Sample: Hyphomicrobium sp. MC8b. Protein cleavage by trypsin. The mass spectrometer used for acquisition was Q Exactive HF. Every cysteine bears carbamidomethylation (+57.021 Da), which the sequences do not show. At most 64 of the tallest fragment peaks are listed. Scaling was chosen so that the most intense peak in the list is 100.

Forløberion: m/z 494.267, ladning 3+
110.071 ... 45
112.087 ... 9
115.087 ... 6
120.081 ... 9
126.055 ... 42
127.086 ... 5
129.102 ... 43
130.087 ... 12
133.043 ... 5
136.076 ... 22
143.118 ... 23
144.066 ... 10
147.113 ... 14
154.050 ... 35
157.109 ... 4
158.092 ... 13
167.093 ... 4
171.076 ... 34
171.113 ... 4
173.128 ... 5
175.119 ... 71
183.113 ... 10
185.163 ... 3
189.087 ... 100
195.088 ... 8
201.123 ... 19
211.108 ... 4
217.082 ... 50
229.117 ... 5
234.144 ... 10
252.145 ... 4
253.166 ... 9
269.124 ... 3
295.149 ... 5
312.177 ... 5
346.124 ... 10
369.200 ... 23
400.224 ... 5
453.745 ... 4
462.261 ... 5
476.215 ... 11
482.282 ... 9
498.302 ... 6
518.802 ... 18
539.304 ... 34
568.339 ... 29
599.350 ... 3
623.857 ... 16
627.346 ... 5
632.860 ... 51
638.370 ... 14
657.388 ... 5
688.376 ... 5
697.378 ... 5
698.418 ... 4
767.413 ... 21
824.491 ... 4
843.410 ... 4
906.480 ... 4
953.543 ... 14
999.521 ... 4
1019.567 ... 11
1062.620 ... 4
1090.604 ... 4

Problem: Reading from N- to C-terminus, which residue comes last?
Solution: Arginine, written R.

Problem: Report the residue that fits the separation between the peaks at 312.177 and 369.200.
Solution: gap=57.023; residue=glycine (G); residue mass=57.021

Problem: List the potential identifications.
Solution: {"SEEVLREVGLGHR": "near certain, 99%"}

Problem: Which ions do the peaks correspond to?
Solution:
ion	m/z
y1	175.119
y2	312.177
y3	369.200
y4	482.282
y5	539.304
y6	638.370
y7	767.413
y8^2+	462.261
y9^2+	518.802
y10^2+	568.339
y11^2+	632.860
y12^2+	697.378
b2	217.082
b3	346.124
b7	843.410
b9	999.521
y1-18	157.109
y1-17	158.092
y2-17	295.149
y8-17	906.480
y8-17^2+	453.745
y9-17	1019.567
y11-18^2+	623.857
y12-18^2+	688.376
a2	189.087
internal GL-28	143.118
internal GH-28	167.093
internal GL	171.113
internal GH	195.088
internal EV-28	201.123
internal EV-18	211.108
internal EV	229.117
internal EVLR	498.302
H immonium	110.071
R-17 immonium	112.087

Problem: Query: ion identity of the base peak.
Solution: At m/z 189.087: a2, corresponding to the first 2 residues (SE), charge 1+, minus CO.

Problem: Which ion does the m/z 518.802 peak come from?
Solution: What appears at m/z 518.802 is y9^2+, namely the last 9 residues (LREVGLGHR), charge 2+.